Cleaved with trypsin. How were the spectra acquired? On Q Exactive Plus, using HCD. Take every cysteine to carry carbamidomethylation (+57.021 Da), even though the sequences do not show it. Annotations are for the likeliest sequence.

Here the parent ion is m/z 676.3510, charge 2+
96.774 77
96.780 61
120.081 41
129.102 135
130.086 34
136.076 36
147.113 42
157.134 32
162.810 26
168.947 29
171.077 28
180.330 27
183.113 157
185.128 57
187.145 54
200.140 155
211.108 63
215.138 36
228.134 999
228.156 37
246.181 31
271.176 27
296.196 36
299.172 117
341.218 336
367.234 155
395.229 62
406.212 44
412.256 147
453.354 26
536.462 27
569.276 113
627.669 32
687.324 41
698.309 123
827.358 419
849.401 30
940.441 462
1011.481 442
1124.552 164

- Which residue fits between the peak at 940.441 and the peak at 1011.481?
  The residue mass of alanine (A) is 71.037, which matches the gap of 71.040.

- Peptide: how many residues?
  Its length is 11 residues.

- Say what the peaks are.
  147.11 y1 +K
246.18 y2 +V
406.21 y3 +C
569.28 y4 +Y
827.36 y6 +EE
940.44 y7 +I
1011.48 y8 +A
228.13 b2 +IN
341.22 b3 +L
412.26 b4 +A
129.10 y1-18
130.09 y1-17
211.11 b2-17
395.23 b4-17
200.14 a2
157.13 internal-LA-28
185.13 internal-LA
299.17 internal-NLA
136.08 imm Y

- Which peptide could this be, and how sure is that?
  INLAIEEYCVK
ID confidence: 0.99
Other candidates: -

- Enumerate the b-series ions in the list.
  b2, b3 and b4.

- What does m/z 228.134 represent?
  Ion: b2. m/z: 228.134. Corresponds to the first 2 residues (IN), charge 1+.

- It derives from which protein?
  Lipoate-protein ligase LplJ (lplJ, O07608, Bacillus subtilis), residues 14 to 24.